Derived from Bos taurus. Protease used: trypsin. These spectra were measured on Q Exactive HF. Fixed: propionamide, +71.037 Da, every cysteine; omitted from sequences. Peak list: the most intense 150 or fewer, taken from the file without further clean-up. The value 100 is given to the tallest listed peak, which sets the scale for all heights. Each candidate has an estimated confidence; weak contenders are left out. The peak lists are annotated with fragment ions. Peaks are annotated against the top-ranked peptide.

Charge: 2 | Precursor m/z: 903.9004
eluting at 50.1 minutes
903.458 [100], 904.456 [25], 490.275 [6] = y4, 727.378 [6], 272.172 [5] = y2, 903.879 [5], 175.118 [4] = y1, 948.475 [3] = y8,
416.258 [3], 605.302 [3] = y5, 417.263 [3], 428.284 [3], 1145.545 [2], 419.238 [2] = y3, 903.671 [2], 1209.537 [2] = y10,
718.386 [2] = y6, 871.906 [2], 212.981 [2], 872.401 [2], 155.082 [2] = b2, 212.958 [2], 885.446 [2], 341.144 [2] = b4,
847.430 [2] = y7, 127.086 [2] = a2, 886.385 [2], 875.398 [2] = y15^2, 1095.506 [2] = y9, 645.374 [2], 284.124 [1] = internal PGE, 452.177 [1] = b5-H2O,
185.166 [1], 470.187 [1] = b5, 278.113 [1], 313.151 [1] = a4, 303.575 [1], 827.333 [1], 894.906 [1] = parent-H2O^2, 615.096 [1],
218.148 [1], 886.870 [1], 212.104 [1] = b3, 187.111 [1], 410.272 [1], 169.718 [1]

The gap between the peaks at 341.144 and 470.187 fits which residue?
Spacing 129.043 -> glutamate (E), residue mass 129.043.

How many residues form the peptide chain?
16 residues long.

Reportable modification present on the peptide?
Yep: oxidation on M8.

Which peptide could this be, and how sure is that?
GPGEEQNM[+15.9949]TEIDAFPR
Estimated confidence: 0.99

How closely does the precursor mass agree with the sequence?
The calculated value is m/z 903.9018, and the resulting error is -1.5 ppm.

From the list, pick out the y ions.
y1, y2, y3, y4, y5, y6, y7, y8, y9, y10 and y15.

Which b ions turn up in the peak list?
b2, b3, b4 and b5.